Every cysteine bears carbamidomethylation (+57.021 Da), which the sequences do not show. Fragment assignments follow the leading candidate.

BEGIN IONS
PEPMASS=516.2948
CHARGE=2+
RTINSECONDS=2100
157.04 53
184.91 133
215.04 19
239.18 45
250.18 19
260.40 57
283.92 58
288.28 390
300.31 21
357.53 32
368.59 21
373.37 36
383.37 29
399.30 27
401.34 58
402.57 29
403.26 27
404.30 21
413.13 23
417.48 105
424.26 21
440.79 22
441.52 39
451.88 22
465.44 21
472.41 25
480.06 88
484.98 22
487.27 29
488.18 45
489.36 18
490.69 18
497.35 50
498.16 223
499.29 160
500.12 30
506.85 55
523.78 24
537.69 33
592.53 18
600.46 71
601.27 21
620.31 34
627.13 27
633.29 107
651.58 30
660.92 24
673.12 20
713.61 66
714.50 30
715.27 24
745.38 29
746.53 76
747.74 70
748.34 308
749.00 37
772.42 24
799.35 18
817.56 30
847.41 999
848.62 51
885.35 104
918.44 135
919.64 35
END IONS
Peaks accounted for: 373.37 is y3, 633.29 is y5, 748.34 is y6, 847.41 is y7, 918.44 is y8, 184.91 is b2, 399.30 is b4, 772.42 is b7, 885.35 is b8, 487.27 is y4-NH3, 157.04 is a2
Interpretation: IAVDEMLLK
Match confidence: almost certain
PTMs: none | Theoretical neutral mass: 1030.5733 Da | Precursor mass error: +1.7 ppm | Matched intensity: 43% | Bonds covered: 7 of 8 | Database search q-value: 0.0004

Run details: Species in the dataset: Acetobacterium wieringae and Anaerotignum neopropionicum DSM 3847. Sample conditions: strain: Acetobacterium wieringae strain JM + Anaerotignum neopropionicum DSM 3847; material: cell pellet; treatment: carbon monoxide with 20 mM acetate; medium: basal medium with 1 mM formate, 0.1 g/L yeast extract, 20 mM acetate, CO/N2/CO2 (50:30:20) headspace; time: day 15; extract: SDS lysate, in-gel trypsin digest; fraction: gel slice 1. Digestion of the proteins employed trypsin. Instrument: LTQ Orbitrap, CID. Fragments were measured at unit resolution, so match them within 0.5 m/z.